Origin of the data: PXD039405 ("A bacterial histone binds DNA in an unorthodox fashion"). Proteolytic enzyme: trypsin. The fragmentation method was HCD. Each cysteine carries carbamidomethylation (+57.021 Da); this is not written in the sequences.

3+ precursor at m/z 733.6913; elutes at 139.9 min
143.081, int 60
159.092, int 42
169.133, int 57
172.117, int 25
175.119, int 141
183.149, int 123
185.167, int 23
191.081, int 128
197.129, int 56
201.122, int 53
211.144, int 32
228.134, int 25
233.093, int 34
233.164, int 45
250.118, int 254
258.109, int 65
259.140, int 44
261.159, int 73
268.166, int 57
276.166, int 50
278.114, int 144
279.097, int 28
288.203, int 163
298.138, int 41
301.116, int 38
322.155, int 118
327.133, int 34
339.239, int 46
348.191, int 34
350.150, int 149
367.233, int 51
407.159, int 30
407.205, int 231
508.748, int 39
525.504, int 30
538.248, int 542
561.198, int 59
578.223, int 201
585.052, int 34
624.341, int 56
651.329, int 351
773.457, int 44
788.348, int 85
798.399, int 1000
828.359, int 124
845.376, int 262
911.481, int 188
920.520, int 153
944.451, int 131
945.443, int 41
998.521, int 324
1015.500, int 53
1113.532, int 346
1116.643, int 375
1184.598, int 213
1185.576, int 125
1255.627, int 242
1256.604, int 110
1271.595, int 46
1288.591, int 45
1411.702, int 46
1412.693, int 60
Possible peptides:
* NYNGEPIGVAADSIFLMMTR 0.99
PTMs: none; Formula: C96H151N25O30S2; Monoisotopic mass: 2198.0500 Da; Mass error: +0.9 ppm; Explained intensity: 74%; Bond coverage: 15 of 19; Measured neutral mass: 2198.052 Da; Order not fixed by the main ion series: N1-Y2, N3-E5, P6-I7
Ion assignments:
175.12: y1
276.17: y2
407.21: y3
538.25: y4
651.33: y5
798.40: y6
911.48: y7
998.52: y8
1113.53: y9
1184.60: y10
1255.63: y11
1411.70: y13
278.11: b2
578.22: b5
788.35: b7
845.38: b8
944.45: b9
1015.50: b10
1288.59: b13
259.14: y2-17
561.20: b5-17
828.36: b8-17
250.12: a2
143.08: int AA
183.15: int PI-28
201.12: int SI
211.14: int PI
228.13: int GVA
233.16: int IF-28
258.11: int AAD
261.16: int IF
268.17: int PIG
301.12: int NGE
348.19: int SIF
367.23: int PIGV
1412.69: y13 isotope